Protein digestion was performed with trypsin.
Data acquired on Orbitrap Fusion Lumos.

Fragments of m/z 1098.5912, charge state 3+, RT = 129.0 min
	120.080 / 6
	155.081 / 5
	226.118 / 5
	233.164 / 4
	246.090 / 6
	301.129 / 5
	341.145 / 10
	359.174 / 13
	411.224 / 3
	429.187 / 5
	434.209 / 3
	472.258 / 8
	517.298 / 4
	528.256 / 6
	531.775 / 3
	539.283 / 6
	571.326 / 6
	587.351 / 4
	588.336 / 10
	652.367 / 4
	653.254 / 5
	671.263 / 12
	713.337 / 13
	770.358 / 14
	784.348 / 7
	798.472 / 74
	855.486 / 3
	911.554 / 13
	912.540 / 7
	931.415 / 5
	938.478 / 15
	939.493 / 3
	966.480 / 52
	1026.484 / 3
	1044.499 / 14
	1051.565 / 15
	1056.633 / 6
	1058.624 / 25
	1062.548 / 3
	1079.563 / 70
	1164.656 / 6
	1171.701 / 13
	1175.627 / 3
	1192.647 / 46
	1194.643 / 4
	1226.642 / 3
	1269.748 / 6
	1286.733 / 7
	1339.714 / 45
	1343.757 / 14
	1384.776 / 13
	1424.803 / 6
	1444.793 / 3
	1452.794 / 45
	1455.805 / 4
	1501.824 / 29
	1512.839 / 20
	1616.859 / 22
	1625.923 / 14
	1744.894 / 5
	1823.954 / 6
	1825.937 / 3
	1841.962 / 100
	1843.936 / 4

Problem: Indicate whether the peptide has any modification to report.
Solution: Yes (deamidation on N17).

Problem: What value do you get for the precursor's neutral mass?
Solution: Multiplying (m/z − 1.00728) by 3 gives a neutral mass of 3292.752 Da.

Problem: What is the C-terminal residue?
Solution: Lysine (K)

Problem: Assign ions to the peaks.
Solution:
120.080 → imm(F)
155.081 → int(GP)
226.118 → int(PGA)
301.129 → b2+
341.145 → int(PGAN[+0.9840])
411.224 → int(PLAE)
429.187 → b3+
434.209 → b8++
517.298 → y4+
528.256 → b4+
531.775 → b10-NH3++
539.283 → int(PLAEQ)
588.336 → y5+
652.367 → int(PLAEQL)
713.337 → b6+
770.358 → b7+
798.472 → y7+
911.554 → y8+
938.478 → a9+
966.480 → b9+
1051.565 → y20++
1058.624 → y9+
1079.563 → b10+
1164.656 → y22++
1171.701 → y10+
1175.627 → b11-NH3+
1192.647 → b11+
1286.733 → y11+
1339.714 → b12+
1343.757 → y12+
1424.803 → a13+
1444.793 → y13+
1452.794 → b13+
1501.824 → y14+
1616.859 → y15+
1823.954 → y18-H2O+
1841.962 → y18+

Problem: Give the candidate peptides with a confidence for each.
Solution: YHQVGQGPVLIFIPGAN[+0.9840]GTGDIFLPLAEQLK - 99%

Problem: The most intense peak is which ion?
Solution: Peak at m/z 1841.962, assigned y18+: the last 18 residues (PGANGTGDIFLPLAEQLK), charge 1+.